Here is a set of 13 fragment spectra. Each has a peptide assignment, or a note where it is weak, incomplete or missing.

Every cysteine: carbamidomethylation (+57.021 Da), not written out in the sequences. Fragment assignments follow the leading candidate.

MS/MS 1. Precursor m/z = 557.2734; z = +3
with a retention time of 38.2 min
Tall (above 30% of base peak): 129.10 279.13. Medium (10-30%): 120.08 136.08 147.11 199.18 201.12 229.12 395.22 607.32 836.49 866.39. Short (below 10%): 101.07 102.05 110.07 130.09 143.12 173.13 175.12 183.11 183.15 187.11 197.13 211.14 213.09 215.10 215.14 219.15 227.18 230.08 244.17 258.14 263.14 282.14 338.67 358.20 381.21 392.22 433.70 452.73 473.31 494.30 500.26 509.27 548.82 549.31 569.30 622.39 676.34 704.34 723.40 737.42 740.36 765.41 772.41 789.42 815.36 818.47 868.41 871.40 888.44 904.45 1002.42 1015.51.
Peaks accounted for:
| m/z | ion |
|---|---|
| 147.11 | y1 |
| 866.39 | y7 |
| 433.70 | y7 2+ |
| 129.10 | y1-H2O |
| 130.09 | y1-NH3 |
| 258.14 | y2-NH3 |
| 282.14 | b3-NH3 |
| 101.07 | a1 |
| 102.05 | immonium E |
| 120.08 | immonium F |
| 136.08 | immonium Y |
Call: QGLETFKPDYSEQK - about even

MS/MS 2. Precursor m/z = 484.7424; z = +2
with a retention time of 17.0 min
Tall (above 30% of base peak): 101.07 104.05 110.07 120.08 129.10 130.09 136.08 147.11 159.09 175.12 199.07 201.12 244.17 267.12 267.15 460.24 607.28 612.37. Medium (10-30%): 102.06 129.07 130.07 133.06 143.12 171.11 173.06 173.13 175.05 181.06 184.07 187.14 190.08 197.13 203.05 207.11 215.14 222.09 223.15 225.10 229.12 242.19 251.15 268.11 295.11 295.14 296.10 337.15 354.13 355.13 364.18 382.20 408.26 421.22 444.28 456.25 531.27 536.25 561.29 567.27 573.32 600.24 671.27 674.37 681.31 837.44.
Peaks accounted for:
| m/z | ion |
|---|---|
| 147.11 | y1 |
| 460.24 | y4 |
| 561.29 | y5 |
| 674.37 | y6 |
| 837.44 | y7 |
| 295.11 | b2 |
| 129.10 | y1-H2O |
| 130.09 | y1-NH3 |
| 267.12 | a2 |
| 102.06 | immonium E |
| 104.05 | immonium M |
| 136.08 | immonium Y |
Call: MYLTPSEK - almost certain
Explained intensity: 31%; Bond coverage: 5 of 7

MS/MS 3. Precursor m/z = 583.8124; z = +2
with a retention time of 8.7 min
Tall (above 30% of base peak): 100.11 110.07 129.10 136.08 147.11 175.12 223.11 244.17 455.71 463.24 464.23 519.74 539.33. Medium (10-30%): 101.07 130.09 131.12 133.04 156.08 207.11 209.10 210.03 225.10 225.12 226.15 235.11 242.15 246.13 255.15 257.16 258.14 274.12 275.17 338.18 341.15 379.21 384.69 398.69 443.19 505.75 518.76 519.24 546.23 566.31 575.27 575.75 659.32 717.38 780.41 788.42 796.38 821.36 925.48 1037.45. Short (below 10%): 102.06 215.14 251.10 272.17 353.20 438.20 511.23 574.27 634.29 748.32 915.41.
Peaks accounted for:
| m/z | ion |
|---|---|
| 147.11 | y1 |
| 275.17 | y2 |
| 717.38 | y6 |
| 788.42 | y7 |
| 925.48 | y8 |
| 463.24 | y8 2+ |
| 242.15 | b2 |
| 379.21 | b3 |
| 129.10 | y1-H2O |
| 130.09 | y1-NH3 |
| 257.16 | y2-H2O |
| 258.14 | y2-NH3 |
| 518.76 | y9-NH3 2+ |
| 225.12 | b2-NH3 |
| 101.07 | immonium Q |
| 102.06 | immonium E |
| 110.07 | immonium H |
Call: LQHAAELEQK - almost certain
Explained intensity: 34%; Bond coverage: 5 of 9

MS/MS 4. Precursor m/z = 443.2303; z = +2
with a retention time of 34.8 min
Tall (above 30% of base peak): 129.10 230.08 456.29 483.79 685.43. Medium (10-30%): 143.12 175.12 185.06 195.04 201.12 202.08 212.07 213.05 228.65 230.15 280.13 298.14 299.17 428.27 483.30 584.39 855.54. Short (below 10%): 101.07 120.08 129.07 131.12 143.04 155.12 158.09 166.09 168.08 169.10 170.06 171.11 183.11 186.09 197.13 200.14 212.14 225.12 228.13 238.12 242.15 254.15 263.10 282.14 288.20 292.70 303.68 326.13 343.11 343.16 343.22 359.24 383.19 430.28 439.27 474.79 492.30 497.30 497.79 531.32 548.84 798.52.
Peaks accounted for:
| m/z | ion |
|---|---|
| 175.12 | y1 |
| 288.20 | y2 |
| 359.24 | y3 |
| 430.28 | y4 |
| 343.11 | b3 |
| 158.09 | y1-NH3 |
| 101.07 | immonium Q |
Call: (-17.03)-QCALAALR - highly likely
Explained intensity: 7%; Bond coverage: 5 of 7

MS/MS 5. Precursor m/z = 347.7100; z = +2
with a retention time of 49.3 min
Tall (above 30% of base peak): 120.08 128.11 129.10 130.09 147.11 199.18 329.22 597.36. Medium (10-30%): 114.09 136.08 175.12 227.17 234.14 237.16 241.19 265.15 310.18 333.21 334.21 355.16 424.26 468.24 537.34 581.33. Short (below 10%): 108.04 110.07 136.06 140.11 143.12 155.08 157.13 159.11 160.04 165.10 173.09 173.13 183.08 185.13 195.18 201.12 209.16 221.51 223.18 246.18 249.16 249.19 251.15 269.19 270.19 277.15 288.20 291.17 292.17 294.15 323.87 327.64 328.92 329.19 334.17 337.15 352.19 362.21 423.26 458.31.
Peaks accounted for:
| m/z | ion |
|---|---|
| 468.24 | y5 |
| 581.33 | y6 |
| 227.17 | b2 |
| 209.16 | b2-H2O |
| 199.18 | a2 |
Call: LLPPASP - less likely or LIPPASP - less likely or ILPPASP - less likely
Mass alone cannot separate the I and L versions.

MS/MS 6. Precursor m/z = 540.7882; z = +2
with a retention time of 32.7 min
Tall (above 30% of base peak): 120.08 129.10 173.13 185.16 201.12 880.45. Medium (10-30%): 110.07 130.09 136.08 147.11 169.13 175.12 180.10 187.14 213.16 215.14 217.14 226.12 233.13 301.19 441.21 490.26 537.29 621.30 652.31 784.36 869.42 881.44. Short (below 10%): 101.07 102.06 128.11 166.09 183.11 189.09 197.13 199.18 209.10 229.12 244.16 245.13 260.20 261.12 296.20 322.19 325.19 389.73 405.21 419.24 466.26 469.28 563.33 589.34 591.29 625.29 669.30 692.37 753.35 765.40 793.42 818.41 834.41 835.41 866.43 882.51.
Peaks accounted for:
| m/z | ion |
|---|---|
| 175.12 | y1 |
| 322.19 | y2 |
| 563.33 | y4 |
| 692.37 | y5 |
| 793.42 | y6 |
| 880.45 | y7 |
| 201.12 | b2 |
| 183.11 | b2-H2O |
| 173.13 | a2 |
| 101.07 | immonium Q |
| 102.06 | immonium E |
| 120.08 | immonium F |
Call: SLSTEQLFR - almost certain
Explained intensity: 33%; Bond coverage: 6 of 8

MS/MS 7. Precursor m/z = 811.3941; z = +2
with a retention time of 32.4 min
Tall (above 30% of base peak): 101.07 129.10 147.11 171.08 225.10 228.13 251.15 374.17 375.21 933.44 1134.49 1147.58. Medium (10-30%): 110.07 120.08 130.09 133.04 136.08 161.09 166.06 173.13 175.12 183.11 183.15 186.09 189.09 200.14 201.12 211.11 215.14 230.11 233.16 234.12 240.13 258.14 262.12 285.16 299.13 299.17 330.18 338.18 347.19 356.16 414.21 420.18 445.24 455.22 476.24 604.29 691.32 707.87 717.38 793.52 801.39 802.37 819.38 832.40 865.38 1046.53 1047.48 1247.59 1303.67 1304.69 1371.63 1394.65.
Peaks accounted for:
| m/z | ion |
|---|---|
| 175.12 | y1 |
| 691.32 | y5 |
| 819.38 | y6 |
| 1047.48 | y8 |
| 1134.49 | y9 |
| 1247.59 | y10 |
| 1394.65 | y11 |
| 228.13 | b2 |
| 375.21 | b3 |
| 211.11 | b2-NH3 |
| 200.14 | a2 |
| 802.37 | parent-H2O 2+ |
| 101.07 | immonium Q |
| 120.08 | immonium F |
| 133.04 | immonium C(cam) |
Call: INFLSNNQCENIR - almost certain
Explained intensity: 32%; Bond coverage: 7 of 12

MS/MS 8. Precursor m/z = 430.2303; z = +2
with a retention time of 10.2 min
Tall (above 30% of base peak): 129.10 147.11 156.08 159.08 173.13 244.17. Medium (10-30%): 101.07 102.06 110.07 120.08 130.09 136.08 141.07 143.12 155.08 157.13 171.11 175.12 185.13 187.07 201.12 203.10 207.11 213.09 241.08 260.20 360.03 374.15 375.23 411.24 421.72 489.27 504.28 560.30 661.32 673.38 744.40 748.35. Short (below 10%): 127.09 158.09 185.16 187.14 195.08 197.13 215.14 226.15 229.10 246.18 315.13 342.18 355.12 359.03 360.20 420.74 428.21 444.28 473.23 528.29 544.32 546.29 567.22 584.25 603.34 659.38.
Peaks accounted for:
| m/z | ion |
|---|---|
| 147.11 | y1 |
| 246.18 | y2 |
| 489.27 | y4 |
| 560.30 | y5 |
| 673.38 | y6 |
| 187.07 | b2 |
| 129.10 | y1-H2O |
| 130.09 | y1-NH3 |
| 159.08 | a2 |
| 421.72 | parent-NH3 2+ |
| 315.13 | internal ANE |
| 428.21 | internal ELAN |
| 102.06 | immonium E |
Call: GELANEVK - more likely than not

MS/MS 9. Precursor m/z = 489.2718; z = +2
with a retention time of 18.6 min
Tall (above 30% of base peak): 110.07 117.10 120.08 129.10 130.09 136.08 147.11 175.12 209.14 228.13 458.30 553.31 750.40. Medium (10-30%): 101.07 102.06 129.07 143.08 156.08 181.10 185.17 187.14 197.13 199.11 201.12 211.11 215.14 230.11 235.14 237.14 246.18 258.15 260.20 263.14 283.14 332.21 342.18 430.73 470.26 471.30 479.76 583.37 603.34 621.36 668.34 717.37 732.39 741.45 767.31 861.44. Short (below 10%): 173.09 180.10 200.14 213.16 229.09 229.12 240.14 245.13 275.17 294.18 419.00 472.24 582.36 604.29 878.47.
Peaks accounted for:
| m/z | ion |
|---|---|
| 147.11 | y1 |
| 260.20 | y2 |
| 458.30 | y4 |
| 621.36 | y5 |
| 750.40 | y6 |
| 878.47 | y7 |
| 228.13 | b2 |
| 129.10 | y1-H2O |
| 130.09 | y1-NH3 |
| 732.39 | y6-H2O |
| 861.44 | y7-NH3 |
| 430.73 | y7-H2O 2+ |
| 211.11 | b2-NH3 |
| 200.14 | a2 |
| 101.07 | immonium Q |
| 102.06 | immonium E |
| 136.08 | immonium Y |
Call: VQEYPTLK - highly likely
Explained intensity: 40%; Bond coverage: 6 of 7

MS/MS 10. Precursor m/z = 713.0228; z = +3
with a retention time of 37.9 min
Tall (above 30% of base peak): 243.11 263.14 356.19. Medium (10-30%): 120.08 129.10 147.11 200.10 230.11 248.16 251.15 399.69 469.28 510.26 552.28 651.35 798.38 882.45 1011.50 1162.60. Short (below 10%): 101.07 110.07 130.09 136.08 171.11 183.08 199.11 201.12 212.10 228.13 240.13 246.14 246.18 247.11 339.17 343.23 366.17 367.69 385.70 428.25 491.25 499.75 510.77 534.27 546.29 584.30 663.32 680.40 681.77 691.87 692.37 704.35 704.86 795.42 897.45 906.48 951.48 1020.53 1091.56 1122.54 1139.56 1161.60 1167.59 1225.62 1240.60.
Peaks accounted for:
| m/z | ion |
|---|---|
| 147.11 | y1 |
| 246.18 | y2 |
| 680.40 | y6 |
| 795.42 | y7 |
| 882.45 | y8 |
| 1011.50 | y9 |
| 1139.56 | y10 |
| 1240.60 | y11 |
| 251.15 | b2 |
| 366.17 | b3 |
| 552.28 | b5 |
| 651.35 | b6 |
| 798.38 | b7 |
| 399.69 | b7 2+ |
| 897.45 | b8 |
| 499.75 | b9 2+ |
| 129.10 | y1-H2O |
| 130.09 | y1-NH3 |
| 1122.54 | y10-NH3 |
| 534.27 | b5-H2O |
| 101.07 | immonium Q |
| 110.07 | immonium H |
| 120.08 | immonium F |
Call: LHDSVVM(+15.99)VTQESDSSFLVK - almost certain
Explained intensity: 34%; Bond coverage: 13 of 18

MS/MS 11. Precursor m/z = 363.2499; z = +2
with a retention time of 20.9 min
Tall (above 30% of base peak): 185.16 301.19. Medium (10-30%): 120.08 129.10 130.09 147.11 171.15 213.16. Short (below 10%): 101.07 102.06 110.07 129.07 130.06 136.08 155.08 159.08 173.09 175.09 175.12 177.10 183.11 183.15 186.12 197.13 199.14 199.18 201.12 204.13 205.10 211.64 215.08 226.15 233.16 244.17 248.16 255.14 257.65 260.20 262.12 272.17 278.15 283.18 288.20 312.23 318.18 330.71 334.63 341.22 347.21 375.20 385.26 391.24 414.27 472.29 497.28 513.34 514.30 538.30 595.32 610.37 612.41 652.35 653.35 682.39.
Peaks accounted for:
| m/z | ion |
|---|---|
| 147.11 | y1 |
| 204.13 | y2 |
| 301.19 | y3 |
| 414.27 | y4 |
| 513.34 | y5 |
| 612.41 | y6 |
| 213.16 | b2 |
| 312.23 | b3 |
| 129.10 | y1-H2O |
| 130.09 | y1-NH3 |
| 186.12 | y2-H2O |
| 283.18 | y3-H2O |
| 185.16 | a2 |
| 155.08 | internal PG |
| 171.15 | internal VV-CO |
| 199.14 | internal VV |
Call: IVVIPGK - almost certain
Explained intensity: 60%; Bond coverage: 6 of 6

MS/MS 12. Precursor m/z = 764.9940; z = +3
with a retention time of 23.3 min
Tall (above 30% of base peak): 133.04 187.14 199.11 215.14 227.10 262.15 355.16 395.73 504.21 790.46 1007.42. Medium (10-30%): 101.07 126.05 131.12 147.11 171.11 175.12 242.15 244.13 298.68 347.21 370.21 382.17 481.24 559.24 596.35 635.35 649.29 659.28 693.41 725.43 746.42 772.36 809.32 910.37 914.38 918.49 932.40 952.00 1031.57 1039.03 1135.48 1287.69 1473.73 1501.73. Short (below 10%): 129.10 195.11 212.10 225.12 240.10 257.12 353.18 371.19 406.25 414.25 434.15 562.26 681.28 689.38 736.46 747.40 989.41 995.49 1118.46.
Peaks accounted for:
| m/z | ion |
|---|---|
| 175.12 | y1 |
| 262.15 | y2 |
| 562.26 | y5 |
| 649.29 | y6 |
| 809.32 | y7 |
| 910.37 | y8 |
| 1007.42 | y9 |
| 504.21 | y9 2+ |
| 1135.48 | y10 |
| 212.10 | b2 |
| 659.28 | b6 |
| 772.36 | b7 |
| 932.40 | b8 |
| 989.41 | y9-H2O |
| 1118.46 | y10-NH3 |
| 559.24 | y10-H2O 2+ |
| 382.17 | b4-H2O |
| 481.24 | b5-H2O |
| 914.38 | b8-H2O |
| 355.16 | internal PEQ |
| 434.15 | internal CLC |
| 101.07 | immonium Q |
| 133.04 | immonium C(cam) |
Call: NPSTVCLCPEQPTCSNADSR - almost certain
Explained intensity: 39%; Bond coverage: 12 of 19

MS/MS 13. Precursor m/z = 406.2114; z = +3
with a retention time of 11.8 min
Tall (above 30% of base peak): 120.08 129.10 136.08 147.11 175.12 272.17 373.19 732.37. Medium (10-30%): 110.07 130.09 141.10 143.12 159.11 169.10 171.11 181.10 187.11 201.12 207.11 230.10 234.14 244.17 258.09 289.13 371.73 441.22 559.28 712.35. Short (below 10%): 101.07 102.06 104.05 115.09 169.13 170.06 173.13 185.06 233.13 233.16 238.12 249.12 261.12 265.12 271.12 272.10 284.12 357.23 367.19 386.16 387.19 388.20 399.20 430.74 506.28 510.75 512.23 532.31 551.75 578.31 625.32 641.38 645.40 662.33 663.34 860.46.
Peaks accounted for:
| m/z | ion |
|---|---|
| 175.12 | y1 |
| 506.28 | y4 |
| 732.37 | y6 |
| 860.46 | y7 |
| 430.74 | y7 2+ |
| 510.75 | y8 2+ |
| 559.28 | y9 2+ |
| 373.19 | y9 3+ |
| 289.13 | y2-NH3 |
| 388.20 | y3-NH3 |
| 169.13 | a2 |
| 102.06 | immonium E |
| 104.05 | immonium M |
Call: VPCKPETVMR - almost certain
Explained intensity: 20%; Bond coverage: 6 of 9

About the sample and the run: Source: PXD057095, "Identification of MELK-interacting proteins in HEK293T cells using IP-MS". organism=Homo sapiens. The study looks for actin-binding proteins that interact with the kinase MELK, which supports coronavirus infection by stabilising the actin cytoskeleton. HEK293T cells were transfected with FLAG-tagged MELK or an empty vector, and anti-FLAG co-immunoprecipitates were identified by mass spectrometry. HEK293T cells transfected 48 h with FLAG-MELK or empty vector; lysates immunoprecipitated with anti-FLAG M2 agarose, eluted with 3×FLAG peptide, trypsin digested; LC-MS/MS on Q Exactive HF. Experimental condition: strain: HEK293T; material: cell lysate; extract: anti-FLAG immunoprecipitate, 3×FLAG peptide eluate; time: 48 h after transfection. Peptides were generated by digestion with trypsin. Mass spectrometer: Q Exactive HF. Fragmentation method: HCD.